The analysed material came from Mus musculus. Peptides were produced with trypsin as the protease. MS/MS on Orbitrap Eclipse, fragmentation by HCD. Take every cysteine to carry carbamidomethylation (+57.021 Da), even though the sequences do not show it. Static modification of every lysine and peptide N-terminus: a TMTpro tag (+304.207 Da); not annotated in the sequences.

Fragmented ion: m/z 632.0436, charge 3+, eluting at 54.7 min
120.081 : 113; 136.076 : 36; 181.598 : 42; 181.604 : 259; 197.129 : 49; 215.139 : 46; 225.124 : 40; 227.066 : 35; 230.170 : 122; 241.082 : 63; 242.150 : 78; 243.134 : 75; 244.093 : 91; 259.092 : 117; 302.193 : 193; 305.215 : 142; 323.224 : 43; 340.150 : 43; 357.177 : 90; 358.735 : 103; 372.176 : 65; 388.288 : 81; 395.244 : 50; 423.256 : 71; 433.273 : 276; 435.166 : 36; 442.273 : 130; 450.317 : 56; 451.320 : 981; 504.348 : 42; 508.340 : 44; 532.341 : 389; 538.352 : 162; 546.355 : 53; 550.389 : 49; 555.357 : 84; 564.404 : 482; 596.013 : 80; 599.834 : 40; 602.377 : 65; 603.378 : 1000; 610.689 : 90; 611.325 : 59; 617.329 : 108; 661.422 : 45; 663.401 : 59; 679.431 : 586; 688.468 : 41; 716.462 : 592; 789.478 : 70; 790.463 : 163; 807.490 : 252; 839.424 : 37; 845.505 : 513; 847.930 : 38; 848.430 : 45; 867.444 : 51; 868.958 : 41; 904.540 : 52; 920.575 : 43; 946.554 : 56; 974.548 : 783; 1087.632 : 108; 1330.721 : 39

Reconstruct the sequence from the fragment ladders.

The precursor, m/z 632.0436 with charge state 3+, has neutral mass 1893.109 Da.

y ions read from the C-terminal end; the starting point is water plus a proton (19.018):
y1 451.320: +432.302 = K(+304.21)
y2 564.404: +113.084 = L/I
y3 679.431: +115.027 = D
y4 807.490: +128.059 = Q
y5 920.575: +113.085 = L/I
From the last y ion up to MH+: 973.54 = an unread stretch

b series, N-terminal end first, starting from the mass of a proton (1.007):
b1 433.273: +432.266 = Q with the terminal +304.21
b2 532.341: +99.068 = V
b3 603.378: +71.037 = A
b4 716.462: +113.084 = L/I
b5 845.505: +129.043 = E
b6 974.548: +129.043 = E
b7 1087.632: +113.084 = L/I
b9 1330.721: +243.089 = a gap that could be D + Q, or E + N, or G + W
Last b -> MH+ - H2O (whole peptide): 545.38 = a gap that could be K(+304.21) + L/I

So the match is QVALEELQDLK, and its mass works out to 1893.107 Da. The masses do not tell L from I, so that choice is not read from the ladders.

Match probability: 99%
Ion assignments:
215.139,internal LE-CO
225.124,internal LE-H2O
241.082,internal EE-H2O
242.150,internal LQ
243.134,internal LE
244.093,internal QD
259.092,internal EE
305.215,intact tag
357.177,internal LQD
372.176,internal LEE
395.244,y4-H2O++
433.273,b1
451.320,y1
504.348,a2
532.341,b2
564.404,y2
603.378,b3
661.422,y3-H2O
679.431,y3
688.468,a4
716.462,b4
789.478,y4-H2O
790.463,y4-NH3
807.490,y4
845.505,b5
920.575,y5
946.554,a6
974.548,b6
1087.632,b7
1330.721,b9